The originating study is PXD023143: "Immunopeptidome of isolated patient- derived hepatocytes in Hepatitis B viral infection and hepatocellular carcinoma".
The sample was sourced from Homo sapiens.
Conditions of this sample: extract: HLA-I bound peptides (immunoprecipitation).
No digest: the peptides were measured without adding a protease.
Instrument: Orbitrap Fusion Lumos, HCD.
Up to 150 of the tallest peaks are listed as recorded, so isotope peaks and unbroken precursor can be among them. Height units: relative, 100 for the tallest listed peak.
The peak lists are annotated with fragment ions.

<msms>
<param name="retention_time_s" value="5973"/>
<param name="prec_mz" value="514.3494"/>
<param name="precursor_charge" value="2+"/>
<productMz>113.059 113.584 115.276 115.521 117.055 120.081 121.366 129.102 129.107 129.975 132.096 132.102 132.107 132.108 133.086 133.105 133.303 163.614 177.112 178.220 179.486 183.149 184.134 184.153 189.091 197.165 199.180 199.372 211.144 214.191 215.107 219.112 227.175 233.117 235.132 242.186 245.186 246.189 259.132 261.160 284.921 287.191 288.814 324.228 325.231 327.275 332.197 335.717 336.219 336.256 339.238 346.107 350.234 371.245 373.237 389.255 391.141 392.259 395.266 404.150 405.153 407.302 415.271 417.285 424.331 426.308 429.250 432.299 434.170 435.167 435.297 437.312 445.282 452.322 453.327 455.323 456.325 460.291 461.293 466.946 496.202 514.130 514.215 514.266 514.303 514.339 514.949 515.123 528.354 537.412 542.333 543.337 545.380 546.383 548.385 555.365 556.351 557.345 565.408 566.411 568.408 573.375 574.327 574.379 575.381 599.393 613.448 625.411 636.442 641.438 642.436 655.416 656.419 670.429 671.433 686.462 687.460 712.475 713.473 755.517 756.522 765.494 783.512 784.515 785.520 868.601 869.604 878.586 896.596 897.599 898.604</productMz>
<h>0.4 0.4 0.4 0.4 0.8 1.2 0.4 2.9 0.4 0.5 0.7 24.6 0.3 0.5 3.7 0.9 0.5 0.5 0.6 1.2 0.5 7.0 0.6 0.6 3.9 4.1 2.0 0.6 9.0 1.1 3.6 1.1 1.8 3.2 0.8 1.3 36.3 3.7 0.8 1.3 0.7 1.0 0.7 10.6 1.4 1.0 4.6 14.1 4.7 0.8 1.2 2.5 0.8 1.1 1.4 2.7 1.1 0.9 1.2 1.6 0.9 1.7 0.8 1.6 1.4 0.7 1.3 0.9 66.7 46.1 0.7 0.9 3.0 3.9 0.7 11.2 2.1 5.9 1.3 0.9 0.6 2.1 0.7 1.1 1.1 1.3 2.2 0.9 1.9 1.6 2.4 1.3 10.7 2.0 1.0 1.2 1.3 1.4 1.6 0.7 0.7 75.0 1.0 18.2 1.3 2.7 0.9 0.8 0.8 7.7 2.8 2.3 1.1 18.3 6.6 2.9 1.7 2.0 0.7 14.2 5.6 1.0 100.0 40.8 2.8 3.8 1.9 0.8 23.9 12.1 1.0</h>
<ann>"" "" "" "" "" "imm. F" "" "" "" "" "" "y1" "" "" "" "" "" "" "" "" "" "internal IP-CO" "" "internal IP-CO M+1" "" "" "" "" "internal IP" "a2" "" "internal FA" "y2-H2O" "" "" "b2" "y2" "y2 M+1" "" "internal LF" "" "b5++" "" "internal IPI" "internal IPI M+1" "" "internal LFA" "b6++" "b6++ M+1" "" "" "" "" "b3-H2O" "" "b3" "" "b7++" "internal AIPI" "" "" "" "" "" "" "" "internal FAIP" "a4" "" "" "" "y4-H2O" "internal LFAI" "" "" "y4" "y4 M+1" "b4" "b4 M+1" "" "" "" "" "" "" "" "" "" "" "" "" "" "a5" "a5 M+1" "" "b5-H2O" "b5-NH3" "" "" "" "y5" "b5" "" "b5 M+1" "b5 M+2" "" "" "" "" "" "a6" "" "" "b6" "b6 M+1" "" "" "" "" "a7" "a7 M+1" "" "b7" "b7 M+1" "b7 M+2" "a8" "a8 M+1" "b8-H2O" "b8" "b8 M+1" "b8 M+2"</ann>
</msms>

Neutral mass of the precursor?
Using (m/z − 1.00728) × 2, the mass is 1026.684 Da.

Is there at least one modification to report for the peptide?
No, none.

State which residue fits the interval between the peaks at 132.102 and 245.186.
The two peaks differ by 113.084; this matches leucine or isoleucine (L/I), residue mass 113.084.

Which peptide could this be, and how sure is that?
KLFAIPILL
Estimated probability: 99%

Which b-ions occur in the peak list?
b2, b3, b4, b5, b6, b7 and b8.

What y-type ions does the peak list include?
y1, y2, y4 and y5.

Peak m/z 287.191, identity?
The peak at m/z 287.191 is the ion b5++, which here means the first 5 residues (KLFAI), charge 2+.

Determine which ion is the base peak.
Assignment for m/z 783.512: b7, i.e. the first 7 residues (KLFAIPI), charge 1+.